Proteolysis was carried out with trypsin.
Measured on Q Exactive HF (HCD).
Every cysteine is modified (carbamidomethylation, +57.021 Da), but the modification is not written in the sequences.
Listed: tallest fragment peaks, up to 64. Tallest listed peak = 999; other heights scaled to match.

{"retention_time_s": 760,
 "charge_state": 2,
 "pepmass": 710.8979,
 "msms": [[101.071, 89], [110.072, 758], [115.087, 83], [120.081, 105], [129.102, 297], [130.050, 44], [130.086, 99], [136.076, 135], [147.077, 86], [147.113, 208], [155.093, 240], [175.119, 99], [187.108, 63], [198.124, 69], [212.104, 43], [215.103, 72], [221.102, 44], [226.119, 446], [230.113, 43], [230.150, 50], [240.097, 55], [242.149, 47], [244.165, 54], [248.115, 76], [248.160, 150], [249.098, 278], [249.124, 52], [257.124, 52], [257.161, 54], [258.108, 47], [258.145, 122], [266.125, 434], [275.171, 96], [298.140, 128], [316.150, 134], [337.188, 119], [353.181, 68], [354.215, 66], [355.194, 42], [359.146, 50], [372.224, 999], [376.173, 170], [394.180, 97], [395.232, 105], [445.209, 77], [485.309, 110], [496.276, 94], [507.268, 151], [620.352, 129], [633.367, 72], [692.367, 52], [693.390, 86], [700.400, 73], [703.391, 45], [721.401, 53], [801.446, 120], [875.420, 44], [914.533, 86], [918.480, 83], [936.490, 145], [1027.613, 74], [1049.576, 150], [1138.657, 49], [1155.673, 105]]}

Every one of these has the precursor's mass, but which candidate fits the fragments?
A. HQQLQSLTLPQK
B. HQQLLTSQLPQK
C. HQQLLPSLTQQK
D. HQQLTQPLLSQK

Chosen: B (HQQLLTSQLPQK). Ion matches (b and y): 12 for A, 16 for B, 10 for C and 8 for D.

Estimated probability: 0.99
Peak assignments: {"101.071": "Q immonium", "110.072": "H immonium", "129.102": "y1-H2O", "130.086": "y1-NH3", "147.113": "y1", "198.124": "internal PQ-CO", "226.119": "internal PQ", "242.149": "internal QL", "248.115": "b2-H2O", "249.098": "b2-NH3", "257.124": "internal QQ", "257.161": "y2-H2O", "258.145": "y2-NH3", "266.125": "b2", "275.171": "y2", "354.215": "y3-H2O", "355.194": "y3-NH3", "372.224": "y3", "376.173": "b3-H2O", "394.180": "b3", "485.309": "y4", "507.268": "b4", "620.352": "b5", "633.367": "y11-H2O++", "700.400": "y6", "703.391": "b6-H2O", "721.401": "b6", "801.446": "y7", "914.533": "y8", "918.480": "b8-H2O", "936.490": "b8", "1027.613": "y9", "1049.576": "b9", "1155.673": "y10"}